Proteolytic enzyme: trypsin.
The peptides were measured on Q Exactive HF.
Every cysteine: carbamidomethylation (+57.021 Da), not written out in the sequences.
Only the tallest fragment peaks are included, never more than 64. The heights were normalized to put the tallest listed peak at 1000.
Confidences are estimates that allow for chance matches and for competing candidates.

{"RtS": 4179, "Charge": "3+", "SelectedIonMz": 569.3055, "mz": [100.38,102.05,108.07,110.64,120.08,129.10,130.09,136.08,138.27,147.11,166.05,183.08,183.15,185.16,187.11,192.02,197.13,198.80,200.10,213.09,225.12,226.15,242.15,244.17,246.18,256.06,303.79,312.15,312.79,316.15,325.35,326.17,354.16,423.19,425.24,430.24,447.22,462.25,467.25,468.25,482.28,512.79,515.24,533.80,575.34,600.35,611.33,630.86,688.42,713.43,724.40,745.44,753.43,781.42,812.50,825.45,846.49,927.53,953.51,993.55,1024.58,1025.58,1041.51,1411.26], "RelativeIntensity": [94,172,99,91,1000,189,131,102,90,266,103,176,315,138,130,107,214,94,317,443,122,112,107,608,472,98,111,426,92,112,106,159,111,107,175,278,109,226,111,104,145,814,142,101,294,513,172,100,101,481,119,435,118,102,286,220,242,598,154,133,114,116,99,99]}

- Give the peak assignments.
  120.08: F immonium, 129.10: y1-H2O, 130.09: y1-NH3, 147.11: y1, 183.08: b2-NH3, 200.10: b2, 246.18: y2, 316.15: int. SDL, 326.17: int. DLP, 447.22: int. PTFT, 462.25: y4, 515.24: b5, 575.34: y5, 688.42: y6, 745.44: y7, 846.49: y8, 993.55: y9

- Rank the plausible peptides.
  AQSDLPTFTGLITDVK (0.99)

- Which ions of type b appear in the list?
  b2 and b5.

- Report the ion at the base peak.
  Identity of m/z 120.08: F immonium - the immonium ion of phenylalanine.